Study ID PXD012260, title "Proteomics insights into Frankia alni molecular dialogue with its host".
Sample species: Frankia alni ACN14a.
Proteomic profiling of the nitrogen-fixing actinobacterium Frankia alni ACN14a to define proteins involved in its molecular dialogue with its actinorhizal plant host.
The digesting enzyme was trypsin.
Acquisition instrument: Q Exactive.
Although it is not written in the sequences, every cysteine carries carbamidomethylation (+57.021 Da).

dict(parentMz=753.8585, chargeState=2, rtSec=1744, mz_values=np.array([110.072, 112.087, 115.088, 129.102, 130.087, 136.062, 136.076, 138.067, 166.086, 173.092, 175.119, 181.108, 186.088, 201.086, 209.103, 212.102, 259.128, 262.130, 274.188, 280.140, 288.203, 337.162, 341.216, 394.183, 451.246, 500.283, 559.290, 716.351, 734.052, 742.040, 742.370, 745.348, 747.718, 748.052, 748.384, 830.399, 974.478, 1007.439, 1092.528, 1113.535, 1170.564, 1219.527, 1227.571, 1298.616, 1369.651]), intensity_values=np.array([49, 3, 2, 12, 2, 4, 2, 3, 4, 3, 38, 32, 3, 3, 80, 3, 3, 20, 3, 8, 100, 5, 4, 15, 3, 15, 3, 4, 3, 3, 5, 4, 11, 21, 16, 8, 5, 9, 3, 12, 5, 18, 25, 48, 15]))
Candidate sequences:
1) HAAGGPWNSEPDIR [confident, 99%]
Modifications: none
Calculated monoisotopic mass: 1505.7011 Da
Mass error: +0.9 ppm
Explained intensity: 82%
Protein match: Aminotransferase (dapC, Q0RCS6)
Species: Frankia alni
Observed mass: 1505.702 Da
Residues the ladder does not order: P6-W7, S9-E10, P11-D12
Explained peaks: 288.20: y2, 209.10: b2, 110.07: imm(H), 1298.62: y12, 175.12: y1, 181.11: a2, 1227.57: y11, 262.13: b3-18, 1219.53: b12, 500.28: y4, 394.18: b5, 1369.65: y13, 1113.54: y9, 1007.44: b10, 830.40: y7, 280.14: b3, 1170.56: y10, 337.16: b4, 716.35: y6, 745.35: p-17^2, 212.10: GGP internal, 112.09: imm(R-17), 186.09: AGG internal